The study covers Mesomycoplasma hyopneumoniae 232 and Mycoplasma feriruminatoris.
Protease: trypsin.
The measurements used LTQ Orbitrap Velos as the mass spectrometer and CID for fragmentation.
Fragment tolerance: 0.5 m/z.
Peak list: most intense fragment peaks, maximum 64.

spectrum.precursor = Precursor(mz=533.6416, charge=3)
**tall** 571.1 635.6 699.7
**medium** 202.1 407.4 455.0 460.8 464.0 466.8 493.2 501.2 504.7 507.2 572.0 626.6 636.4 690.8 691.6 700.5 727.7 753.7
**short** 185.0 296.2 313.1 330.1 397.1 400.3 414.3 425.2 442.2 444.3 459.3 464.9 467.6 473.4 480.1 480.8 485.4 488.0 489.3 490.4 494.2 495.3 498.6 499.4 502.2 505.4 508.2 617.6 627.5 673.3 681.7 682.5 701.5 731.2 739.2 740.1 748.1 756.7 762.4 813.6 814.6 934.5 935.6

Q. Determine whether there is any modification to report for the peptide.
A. No, nothing to report.

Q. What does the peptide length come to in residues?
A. It contains 14 residues.

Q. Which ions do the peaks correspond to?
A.
444.3	y4
813.6	y7
407.4	y7²⁺
464.0	y8²⁺
571.1	y10²⁺
635.6	y11²⁺
699.7	y12²⁺
466.8	y12³⁺
756.7	y13²⁺
504.7	y13³⁺
202.1	b2
459.3	b4
460.8	y12-H2O³⁺
185.0	b2-NH3
313.1	b3-NH3
626.6	y11-H2O²⁺ or b11²⁺
690.8	y12-H2O²⁺ or y12-NH3²⁺
814.6	y7 iso1

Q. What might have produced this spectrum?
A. SNQETLILQKPTVK
Confidence: high, 99%

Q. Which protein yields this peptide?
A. DNA-directed RNA polymerase subunit beta (rpoB, Q5ZZS1, Mesomycoplasma hyopneumoniae), residues 735 to 748.

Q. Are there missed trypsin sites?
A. No.

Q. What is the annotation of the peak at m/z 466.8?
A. m/z 466.8 represents y12³⁺, namely the last 12 residues (QETLILQKPTVK), charge 3+.